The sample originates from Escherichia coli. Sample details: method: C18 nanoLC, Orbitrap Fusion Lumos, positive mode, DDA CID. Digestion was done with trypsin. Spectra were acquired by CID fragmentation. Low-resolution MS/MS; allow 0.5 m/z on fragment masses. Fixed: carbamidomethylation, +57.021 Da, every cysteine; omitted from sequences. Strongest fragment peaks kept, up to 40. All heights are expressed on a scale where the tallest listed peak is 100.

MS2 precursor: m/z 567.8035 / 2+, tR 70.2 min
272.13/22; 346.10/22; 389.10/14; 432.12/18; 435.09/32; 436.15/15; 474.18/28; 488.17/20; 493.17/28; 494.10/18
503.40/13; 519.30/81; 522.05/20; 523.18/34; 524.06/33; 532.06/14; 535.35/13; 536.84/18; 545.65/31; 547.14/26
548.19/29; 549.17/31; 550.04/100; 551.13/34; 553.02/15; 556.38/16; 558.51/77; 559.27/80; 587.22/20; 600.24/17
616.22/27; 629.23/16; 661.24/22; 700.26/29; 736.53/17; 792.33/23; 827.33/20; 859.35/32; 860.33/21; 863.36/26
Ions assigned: {"parent-18^2": 558.51, "y3": 435.09, "b7": 700.26, "y4": 548.19, "b5": 474.18, "b8": 863.36, "y6": 792.33, "y5": 661.24, "y2": 272.13, "b6": 587.22}
Leading candidate: TAAVMLLM[Dioxidation]PR (strong, 90%)
Elemental formula: C48H87N13O14S2; Monoisotopic mass: 1133.5937 Da; Explained intensity: 27%; Backbone bonds with an ion: 5 of 9; Taxon: Escherichia coli; Residues whose order the peaks leave open: T1-V4, P9-R10